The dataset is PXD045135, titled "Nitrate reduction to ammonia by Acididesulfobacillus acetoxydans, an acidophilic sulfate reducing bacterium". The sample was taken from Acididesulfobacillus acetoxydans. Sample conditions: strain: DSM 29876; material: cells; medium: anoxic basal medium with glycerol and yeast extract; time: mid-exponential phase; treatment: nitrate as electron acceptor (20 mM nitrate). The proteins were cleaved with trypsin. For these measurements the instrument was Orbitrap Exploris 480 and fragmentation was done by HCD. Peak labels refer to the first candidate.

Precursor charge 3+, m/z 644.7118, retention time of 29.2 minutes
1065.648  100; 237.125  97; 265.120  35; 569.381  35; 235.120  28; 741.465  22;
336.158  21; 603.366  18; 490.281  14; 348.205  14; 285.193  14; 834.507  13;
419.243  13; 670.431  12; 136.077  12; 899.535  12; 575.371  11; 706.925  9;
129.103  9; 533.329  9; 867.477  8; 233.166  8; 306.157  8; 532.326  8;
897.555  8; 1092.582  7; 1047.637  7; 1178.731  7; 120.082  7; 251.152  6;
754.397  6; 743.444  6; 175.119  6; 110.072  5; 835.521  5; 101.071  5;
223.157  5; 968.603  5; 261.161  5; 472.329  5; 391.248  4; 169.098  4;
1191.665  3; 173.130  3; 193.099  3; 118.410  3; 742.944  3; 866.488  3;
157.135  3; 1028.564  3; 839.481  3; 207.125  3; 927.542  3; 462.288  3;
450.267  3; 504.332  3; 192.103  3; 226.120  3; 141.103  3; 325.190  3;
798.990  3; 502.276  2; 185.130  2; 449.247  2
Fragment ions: 1065.65: y11+ | 237.13: a2+ | 265.12: b2+ | 569.38: y5+ | 235.12: PH internal | 741.47: y7+ | 336.16: b3+ | 348.21: PHI internal | 285.19: y5++ | 834.51: y17++ | 419.24: IAPH internal | 670.43: y6+ | 136.08: imm. Y | 706.93: y14++ | 533.33: y11++ | 867.48: b8+ | 306.16: APH internal | 897.56: y9+ | 1092.58: b11+ | 1047.64: y11-H2O+ | 1178.73: y12+ | 251.15: HI internal | 754.40: b7+ | 175.12: y1+ | 110.07: imm. H | 223.16: HI-CO internal | 968.60: y10+ | 472.33: y4+ | 169.10: AP internal | 1191.67: b12+ | 157.14: AI-CO internal | 839.48: a8+ | 207.13: PH-CO internal | 226.12: PAG internal | 141.10: AP-CO internal | 325.19: PAGV internal | 798.99: y16++ | 502.28: b5-H2O+ | 185.13: AI internal | 449.25: b4+
Suggested sequence: TYAIAPHIPAGVATPAILR
Confidence: very strong, 99%
PTMs: none
Backbone bonds with an ion: 14 of 18
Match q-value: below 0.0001
Order not shown by the fragments: T1-Y2, P6-H7, A16-L18